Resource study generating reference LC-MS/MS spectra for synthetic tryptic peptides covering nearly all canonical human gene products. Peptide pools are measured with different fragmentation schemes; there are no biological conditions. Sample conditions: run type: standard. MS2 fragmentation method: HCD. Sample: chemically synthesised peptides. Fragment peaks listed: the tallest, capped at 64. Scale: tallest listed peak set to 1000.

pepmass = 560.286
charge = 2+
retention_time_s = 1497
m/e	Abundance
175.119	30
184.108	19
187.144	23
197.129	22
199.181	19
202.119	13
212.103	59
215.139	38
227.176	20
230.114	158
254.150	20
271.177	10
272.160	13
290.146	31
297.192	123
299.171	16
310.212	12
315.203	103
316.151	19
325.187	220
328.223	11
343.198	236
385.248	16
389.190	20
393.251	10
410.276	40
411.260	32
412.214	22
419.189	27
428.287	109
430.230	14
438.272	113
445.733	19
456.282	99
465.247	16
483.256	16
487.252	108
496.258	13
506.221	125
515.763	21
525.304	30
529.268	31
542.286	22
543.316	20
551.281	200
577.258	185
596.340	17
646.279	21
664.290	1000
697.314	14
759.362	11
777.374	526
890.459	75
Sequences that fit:
1. AGTLISASEDR, 0.99
Modified residues: none
Chemical formula: C45H78N14O19
Theoretical neutral mass: 1118.5568 Da
Share of listed intensity explained: 90%
Precursor neutral mass: 1118.557 Da
Order not shown by the fragments: A1-G2
Identified fragments: 175.119 y1 | 187.144 int(TL-CO) | 197.129 int(TL-H2O) | 199.181 int(LI-CO) | 202.119 a3 | 212.103 b3-H2O | 215.139 int(TL) | 227.176 int(LI) | 230.114 b3 | 254.150 int(GTL-H2O) | 272.160 int(GTL) | 290.146 y2 | 310.212 int(TLI-H2O) | 315.203 a4 | 325.187 b4-H2O | 328.223 int(TLI) | 343.198 b4 | 385.248 int(GTLI) | 389.190 y7++ | 419.189 y3 | 428.287 a5 | 438.272 b5-H2O | 445.733 y8++ | 456.282 b5 | 487.252 y9-H2O++ | 496.258 y9++ | 506.221 y4 | 515.763 y10-H2O++ | 525.304 b6-H2O | 543.316 b6 | 551.281 precursor-H2O++ | 577.258 y5 | 596.340 b7-H2O | 646.279 y6-H2O | 664.290 y6 | 759.362 y7-H2O | 777.374 y7 | 890.459 y8